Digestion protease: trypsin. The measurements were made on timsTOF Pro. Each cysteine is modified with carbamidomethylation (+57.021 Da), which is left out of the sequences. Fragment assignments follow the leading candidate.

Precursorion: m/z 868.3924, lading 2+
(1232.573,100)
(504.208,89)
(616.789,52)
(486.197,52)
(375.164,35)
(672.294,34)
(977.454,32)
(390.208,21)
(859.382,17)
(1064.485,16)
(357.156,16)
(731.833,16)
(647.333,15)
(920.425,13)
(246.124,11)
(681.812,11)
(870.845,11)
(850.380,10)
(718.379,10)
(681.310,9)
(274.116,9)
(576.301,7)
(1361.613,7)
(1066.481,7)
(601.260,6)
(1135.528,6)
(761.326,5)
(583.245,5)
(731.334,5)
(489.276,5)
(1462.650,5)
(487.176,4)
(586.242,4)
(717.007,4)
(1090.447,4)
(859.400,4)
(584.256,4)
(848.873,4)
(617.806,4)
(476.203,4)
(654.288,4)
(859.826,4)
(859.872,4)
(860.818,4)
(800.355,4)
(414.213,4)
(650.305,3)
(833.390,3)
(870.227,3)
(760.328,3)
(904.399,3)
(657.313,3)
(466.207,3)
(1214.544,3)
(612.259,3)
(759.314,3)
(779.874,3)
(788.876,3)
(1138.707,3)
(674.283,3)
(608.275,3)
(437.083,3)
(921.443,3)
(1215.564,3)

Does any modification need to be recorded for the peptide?
No modifications to list.

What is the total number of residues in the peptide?
17 amino acid residues.

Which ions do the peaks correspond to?
246.124 (a2); 274.116 (b2); 357.156 (b3-H2O); 375.164 (b3); 390.208 (y3); 486.197 (b4-H2O); 489.276 (y4); 504.208 (b4); 576.301 (y5); 583.245 (b5-H2O); 601.260 (b5); 608.275 (y13-NH3(2+)); 616.789 (y13(2+)); 647.333 (y6); 654.288 (b6-H2O); 672.294 (b6); 681.310 (y14(2+)); 681.812 (y14(2+)+i); 718.379 (y7); 731.334 (a7); 731.833 (y15(2+)); 759.314 (b7); 779.874 (y16-NH3(2+)); 833.390 (y8); 859.382 (precursor-H2O(2+)); 859.872 (precursor-NH3(2+)); 920.425 (y9); 977.454 (y10); 1064.485 (y11); 1135.528 (y12); 1232.573 (y13); 1361.613 (y14); 1462.650 (y15)

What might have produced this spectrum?
CLTEPASGSDAASVQSR, probability 99%

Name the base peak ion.
m/z 1232.573, ion y13, the last 13 residues (PASGSDAASVQSR), charge 1+.

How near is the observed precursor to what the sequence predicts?
The mass error is -8.1 ppm, as the calculated m/z is 868.3994.

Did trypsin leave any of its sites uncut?
None.

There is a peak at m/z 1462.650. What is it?
Ion y15 is the peak at m/z 1462.650: the last 15 residues (TEPASGSDAASVQSR), charge 1+.